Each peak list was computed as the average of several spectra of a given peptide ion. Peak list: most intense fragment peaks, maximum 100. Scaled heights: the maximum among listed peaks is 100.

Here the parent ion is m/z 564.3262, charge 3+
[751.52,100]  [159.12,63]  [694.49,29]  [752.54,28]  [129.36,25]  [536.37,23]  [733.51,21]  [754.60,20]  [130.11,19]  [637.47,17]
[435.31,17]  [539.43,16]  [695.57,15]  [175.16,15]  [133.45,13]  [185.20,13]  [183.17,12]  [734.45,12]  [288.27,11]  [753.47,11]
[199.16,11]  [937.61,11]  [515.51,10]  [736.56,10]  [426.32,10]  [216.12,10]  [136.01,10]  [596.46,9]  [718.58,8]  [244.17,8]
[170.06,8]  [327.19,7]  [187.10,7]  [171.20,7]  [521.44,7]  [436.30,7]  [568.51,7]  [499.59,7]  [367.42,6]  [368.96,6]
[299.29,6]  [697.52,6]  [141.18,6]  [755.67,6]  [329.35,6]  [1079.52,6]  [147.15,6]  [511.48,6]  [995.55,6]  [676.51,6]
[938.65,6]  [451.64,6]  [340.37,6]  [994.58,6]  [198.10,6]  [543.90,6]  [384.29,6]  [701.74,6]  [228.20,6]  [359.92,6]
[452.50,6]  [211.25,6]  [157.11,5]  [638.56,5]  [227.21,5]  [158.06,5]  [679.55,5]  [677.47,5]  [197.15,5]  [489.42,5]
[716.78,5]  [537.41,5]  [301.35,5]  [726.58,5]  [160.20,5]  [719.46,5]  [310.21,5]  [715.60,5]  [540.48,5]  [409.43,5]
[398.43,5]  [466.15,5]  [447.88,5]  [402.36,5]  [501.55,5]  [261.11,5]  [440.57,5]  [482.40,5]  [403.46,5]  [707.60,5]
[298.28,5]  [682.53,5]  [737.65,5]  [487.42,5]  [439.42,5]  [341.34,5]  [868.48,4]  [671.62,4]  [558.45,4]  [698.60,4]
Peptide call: KVVVLGTGWGGTTFLR
Confidence in the match: 0.99
Modified residues: none; Molecular formula: C79H127N21O20; Theoretical neutral mass: 1689.9566 Da; Share of listed intensity explained: 51%; Backbone bonds with an ion: 13 of 15; Order taken from the database: K1-V2
Fragment matches:
- y1, 175.16
- y2, 288.27
- y3, 435.31
- y4, 536.37
- y5, 637.47
- y6, 694.49
- y7, 751.52
- y8, 937.61
- y9, 994.58
- b2, 228.20
- b4, 426.32
- b5, 539.43
- b6, 596.46
- b7, 697.52
- b8, 754.60
- y7-H2O, 733.51
- b2-NH3, 211.25
- b5-H2O, 521.44
- b7-H2O, 679.55
- b8-H2O, 736.56
- imm W, 159.12
- y3 M+1, 436.30
- y4 M+1, 537.41
- b5 M+1, 540.48
- y5 M+1, 638.56
- y6 M+1, 695.57
- b8-H2O M+1, 737.65
- y7 M+1, 752.54
- b8 M+1, 755.67
- y8 M+1, 938.65

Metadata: Taxonomy: Zea mays. Fragmented by HCD. MS2 resolution: low (0.5 m/z tolerance).